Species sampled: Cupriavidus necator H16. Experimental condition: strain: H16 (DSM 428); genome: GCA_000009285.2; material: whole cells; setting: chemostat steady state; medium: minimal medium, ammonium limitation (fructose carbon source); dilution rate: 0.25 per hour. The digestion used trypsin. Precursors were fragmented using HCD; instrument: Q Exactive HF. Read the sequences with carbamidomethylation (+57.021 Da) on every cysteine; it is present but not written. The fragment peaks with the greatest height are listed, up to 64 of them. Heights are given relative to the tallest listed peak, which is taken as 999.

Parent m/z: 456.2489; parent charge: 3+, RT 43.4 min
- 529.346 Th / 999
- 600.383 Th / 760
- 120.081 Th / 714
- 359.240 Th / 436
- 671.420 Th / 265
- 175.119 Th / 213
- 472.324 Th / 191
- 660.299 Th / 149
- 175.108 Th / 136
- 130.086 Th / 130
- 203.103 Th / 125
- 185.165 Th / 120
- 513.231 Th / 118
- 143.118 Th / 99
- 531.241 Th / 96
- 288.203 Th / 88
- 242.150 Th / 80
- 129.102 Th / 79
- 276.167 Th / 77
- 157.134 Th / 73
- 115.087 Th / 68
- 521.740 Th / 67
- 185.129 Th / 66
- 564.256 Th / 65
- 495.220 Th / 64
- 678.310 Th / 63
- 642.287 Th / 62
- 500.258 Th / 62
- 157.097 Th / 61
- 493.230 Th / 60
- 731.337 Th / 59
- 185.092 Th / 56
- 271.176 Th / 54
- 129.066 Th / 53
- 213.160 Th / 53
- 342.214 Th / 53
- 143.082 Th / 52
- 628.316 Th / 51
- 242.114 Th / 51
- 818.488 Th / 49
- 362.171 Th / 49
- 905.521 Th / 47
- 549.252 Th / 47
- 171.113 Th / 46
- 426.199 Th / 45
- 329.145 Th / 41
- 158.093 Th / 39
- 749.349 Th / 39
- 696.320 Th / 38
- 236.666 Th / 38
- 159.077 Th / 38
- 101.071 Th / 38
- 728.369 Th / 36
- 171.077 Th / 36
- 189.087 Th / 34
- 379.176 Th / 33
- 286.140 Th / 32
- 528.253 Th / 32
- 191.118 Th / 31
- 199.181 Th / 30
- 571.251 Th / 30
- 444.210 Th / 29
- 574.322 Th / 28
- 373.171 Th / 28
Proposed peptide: TTTSASFAAGLALR
Conf.: 99%
Elemental formula: C59H99N17O20; Monoisotopic mass: 1365.7252 Da; Mass error: -0.3 ppm; Share of listed intensity explained: 76%; Source protein: Septum site-determining protein MinD (minD, Q0KFI4); Residues: 17-30; Taxon: Cupriavidus necator; Residues whose order the peaks leave open: T3-A5
Fragment matches:
* 101.071 = int AG-CO
* 115.087 = int AA-CO
* 120.081 = Imm-F
* 129.066 = int AG
* 143.082 = int AA
* 143.118 = int GL-CO
* 157.134 = int LA-CO
* 158.093 = y1-NH3+
* 159.077 = int SA
* 171.077 = int TS-H2O
* 171.113 = int GL
* 175.108 = a2+
* 175.119 = y1+
* 185.092 = b2-H2O+
* 185.129 = int LA
* 189.087 = int TS
* 203.103 = b2+
* 236.666 = y4++
* 242.150 = int AGL
* 271.176 = y2-NH3+
* 286.140 = b3-H2O+
* 288.203 = y2+
* 342.214 = y3-NH3+
* 359.240 = y3+
* 373.171 = b4-H2O+
* 444.210 = b5-H2O+
* 472.324 = y4+
* 529.346 = y5+
* 531.241 = b6-H2O+
* 549.252 = b6+
* 600.383 = y6+
* 671.420 = y7+
* 678.310 = b7-H2O+
* 696.320 = b7+
* 749.349 = b8-H2O+
* 818.488 = y8+
* 905.521 = y9+